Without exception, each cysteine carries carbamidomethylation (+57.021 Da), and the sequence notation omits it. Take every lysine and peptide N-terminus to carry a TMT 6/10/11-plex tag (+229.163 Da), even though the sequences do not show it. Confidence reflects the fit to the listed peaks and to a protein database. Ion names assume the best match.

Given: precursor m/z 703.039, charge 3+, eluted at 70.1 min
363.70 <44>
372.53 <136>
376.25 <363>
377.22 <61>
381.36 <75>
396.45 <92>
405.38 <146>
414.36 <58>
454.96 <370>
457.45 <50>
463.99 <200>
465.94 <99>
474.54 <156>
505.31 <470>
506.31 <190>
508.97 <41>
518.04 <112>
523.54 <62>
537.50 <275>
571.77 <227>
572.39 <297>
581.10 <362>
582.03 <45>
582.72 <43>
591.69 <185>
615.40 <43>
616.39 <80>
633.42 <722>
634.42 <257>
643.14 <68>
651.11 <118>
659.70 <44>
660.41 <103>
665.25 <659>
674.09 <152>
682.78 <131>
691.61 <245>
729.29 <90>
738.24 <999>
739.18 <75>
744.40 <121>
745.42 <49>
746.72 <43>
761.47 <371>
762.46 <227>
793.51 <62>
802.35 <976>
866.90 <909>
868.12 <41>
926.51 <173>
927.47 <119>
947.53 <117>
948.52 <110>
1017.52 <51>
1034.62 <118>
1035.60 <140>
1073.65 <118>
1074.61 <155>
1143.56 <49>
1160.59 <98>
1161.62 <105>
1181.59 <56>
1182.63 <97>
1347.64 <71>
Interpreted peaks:
  376.25 y1
  505.31 y2
  633.42 y3
  761.47 y4
  381.36 y4²⁺
  947.53 y5
  474.54 y5²⁺
  1034.62 y6
  518.04 y6²⁺
  1181.59 y7
  591.69 y7²⁺
  414.36 b6²⁺
  926.51 b7
  463.99 b7²⁺
  1073.65 b8
  537.50 b8²⁺
  1160.59 b9
  581.10 b9²⁺
  674.09 b10²⁺
  738.24 b11²⁺
  802.35 b12²⁺
  866.90 b13²⁺
  615.40 y3-H2O
  616.39 y3-NH3
  744.40 y4-NH3
  1017.52 y6-NH3
  454.96 b7-H2O²⁺
  1143.56 b9-NH3
  571.77 b9-H2O²⁺
  377.22 y1 13C
  506.31 y2 13C
  634.42 y3 13C
  745.42 y4-NH3 13C
  762.46 y4 13C
  927.47 b7 13C
Match: HQASSSVFSWQQEK
How sure: 0.99
Theoretical neutral mass: 2106.0900 Da
Cleavages seen: 8 of 13
Protein's organism: Homo sapiens
Stretches of unproven order: H1-S6

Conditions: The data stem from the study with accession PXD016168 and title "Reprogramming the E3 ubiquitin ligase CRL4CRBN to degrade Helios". The sample was sourced from Homo sapiens. The study develops small-molecule molecular glues that reprogram the CRL4-CRBN E3 ligase to degrade the Treg transcription factor Helios. Global proteomics in Jurkat cells treated with DMSO (triplicate) or 1 µM of compound ALV1 or ALV2 for 4 hours assesses degradation selectivity, with all conditions multiplexed in one TMT 11-plex pool analysed as 24 fractions. The sample: run type: fraction series; strain: Jurkat; material: cells; health: T-cell acute lymphoblastic leukemia cell line; time: 4 hours; tmt channels: vehicle (DMSO) x3, ALV1 1 µM, ALV2 1 µM; fraction: 7. Proteins were subjected to digestion with trypsin. Setup: Orbitrap Fusion Lumos, CID. Fragment tolerance: 0.5 m/z.